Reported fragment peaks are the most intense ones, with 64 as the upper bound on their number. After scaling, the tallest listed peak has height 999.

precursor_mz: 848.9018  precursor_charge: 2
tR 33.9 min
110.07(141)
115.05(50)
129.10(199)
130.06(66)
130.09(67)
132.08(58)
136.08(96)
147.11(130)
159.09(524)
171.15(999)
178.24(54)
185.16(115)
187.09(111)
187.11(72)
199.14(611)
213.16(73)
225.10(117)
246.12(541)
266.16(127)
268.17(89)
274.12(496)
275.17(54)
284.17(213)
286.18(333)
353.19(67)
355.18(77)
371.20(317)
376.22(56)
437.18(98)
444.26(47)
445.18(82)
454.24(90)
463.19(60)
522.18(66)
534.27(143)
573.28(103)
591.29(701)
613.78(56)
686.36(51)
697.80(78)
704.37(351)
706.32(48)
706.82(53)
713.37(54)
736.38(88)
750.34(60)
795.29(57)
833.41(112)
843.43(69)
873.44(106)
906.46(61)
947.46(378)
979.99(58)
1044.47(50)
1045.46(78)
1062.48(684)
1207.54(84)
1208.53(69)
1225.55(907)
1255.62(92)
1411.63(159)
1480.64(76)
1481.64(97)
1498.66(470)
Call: VVSWYDNEIGYSHK, 99%
Mods: none
Elemental formula: C78H109N19O24
Calculated monoisotopic mass: 1695.7893 Da
Cleavages seen: 12 of 13
Precursor neutral mass: 1695.789 Da
Fragment assignments:
110.07,H immonium
129.10,y1-H2O
130.09,y1-NH3
136.08,Y immonium
147.11,y1
159.09,W immonium
171.15,a2
187.11,int VS
199.14,b2
225.10,int SH
246.12,int SW-CO
266.16,y2-H2O
268.17,b3-H2O
274.12,int SW
284.17,y2
286.18,b3
353.19,y3-H2O
371.20,y3
437.18,int SWY
445.18,int GYSH
454.24,b4-H2O
522.18,int YDNE
534.27,y4
573.28,y5-H2O
591.29,y5
686.36,y6-H2O
697.80,y11-NH3^2
704.37,y6
706.32,y11^2
706.82,y11^2 M+1
833.41,y7
947.46,y8
1044.47,y9-H2O
1045.46,y9-NH3
1062.48,y9
1207.54,y10-H2O
1208.53,y10-NH3
1225.55,y10
1411.63,y11
1480.64,y12-H2O
1481.64,y12-NH3
1498.66,y12

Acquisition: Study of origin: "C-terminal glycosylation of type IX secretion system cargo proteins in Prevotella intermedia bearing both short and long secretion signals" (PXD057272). organism=Prevotella intermedia ATCC 25611 = DSM 20706. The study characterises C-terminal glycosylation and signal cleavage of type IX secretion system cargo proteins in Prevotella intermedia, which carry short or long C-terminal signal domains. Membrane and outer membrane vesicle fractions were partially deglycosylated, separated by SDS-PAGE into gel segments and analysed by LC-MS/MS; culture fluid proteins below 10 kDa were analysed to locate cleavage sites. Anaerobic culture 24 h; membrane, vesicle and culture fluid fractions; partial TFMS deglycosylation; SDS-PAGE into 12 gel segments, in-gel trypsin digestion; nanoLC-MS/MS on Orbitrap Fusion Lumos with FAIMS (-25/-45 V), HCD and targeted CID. Conditions of this sample: strain: ATCC 25611; medium: brain-heart infusion and tryptic soy broth with hemin, vitamin K and cysteine; time: 24 h growth. Digestion protease: trypsin. Instrument used: Orbitrap Fusion Lumos.